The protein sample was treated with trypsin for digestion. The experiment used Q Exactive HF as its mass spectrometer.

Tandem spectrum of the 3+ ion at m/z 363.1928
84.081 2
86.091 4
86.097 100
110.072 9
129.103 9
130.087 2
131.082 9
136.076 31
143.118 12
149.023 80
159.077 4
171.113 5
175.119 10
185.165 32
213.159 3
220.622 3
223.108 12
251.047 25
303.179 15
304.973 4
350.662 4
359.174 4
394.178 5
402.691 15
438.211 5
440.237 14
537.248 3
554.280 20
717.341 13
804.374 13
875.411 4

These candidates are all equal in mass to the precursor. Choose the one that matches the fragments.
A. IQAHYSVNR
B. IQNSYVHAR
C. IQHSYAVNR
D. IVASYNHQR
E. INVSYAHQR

D = IVASYNHQR. Matched b and y ion counts: 1 for A, 1 for B, 1 for C, 12 for D and 4 for E.

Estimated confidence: 0.99
Fragment matches:
y1: 175.119
y2: 303.179
y3: 440.237
y3++: 220.622
y4: 554.280
y5: 717.341
y5++: 359.174
y6: 804.374
y6++: 402.691
y7: 875.411
y7++: 438.211
b2: 213.159
y4-NH3: 537.248
y5-NH3++: 350.662
y6-NH3++: 394.178
a2: 185.165
internal AS-CO: 131.082
internal VA-CO: 143.118
internal AS: 159.077
internal VA: 171.113
imm(L/I): 86.097
imm(H): 110.072
imm(Y): 136.076